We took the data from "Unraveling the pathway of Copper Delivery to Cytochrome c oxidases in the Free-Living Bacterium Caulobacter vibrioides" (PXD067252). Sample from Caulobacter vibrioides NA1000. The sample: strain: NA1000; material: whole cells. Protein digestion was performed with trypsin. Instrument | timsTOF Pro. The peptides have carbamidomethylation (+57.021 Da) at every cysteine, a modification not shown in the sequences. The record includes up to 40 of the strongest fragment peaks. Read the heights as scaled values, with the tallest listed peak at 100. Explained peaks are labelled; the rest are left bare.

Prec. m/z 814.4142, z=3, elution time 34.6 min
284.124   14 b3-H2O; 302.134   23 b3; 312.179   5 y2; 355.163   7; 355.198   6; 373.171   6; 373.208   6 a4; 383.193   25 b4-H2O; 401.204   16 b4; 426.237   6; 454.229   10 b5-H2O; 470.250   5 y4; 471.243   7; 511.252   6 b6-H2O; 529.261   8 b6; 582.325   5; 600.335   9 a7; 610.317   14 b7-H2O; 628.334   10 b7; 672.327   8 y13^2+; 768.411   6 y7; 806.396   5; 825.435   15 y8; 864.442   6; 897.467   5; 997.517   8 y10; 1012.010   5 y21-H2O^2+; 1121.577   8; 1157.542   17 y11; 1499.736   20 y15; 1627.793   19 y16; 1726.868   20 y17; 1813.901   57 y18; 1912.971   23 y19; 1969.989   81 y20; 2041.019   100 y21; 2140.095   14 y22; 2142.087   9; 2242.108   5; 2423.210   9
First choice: AETVAGVSVQGVSVCTAGGQLASHR [confident]
Modified residues: only the fixed ones | Precursor error: +3.2 ppm | Share of listed intensity explained: 87% | Bond coverage: 15 of 24 | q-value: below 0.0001 | Protein's organism: Caulobacter vibrioides | Residues the ladder does not order: A1-T3, G11-V12, S13-V14, T16-A17, G19-L21, A22-S23, H24-R25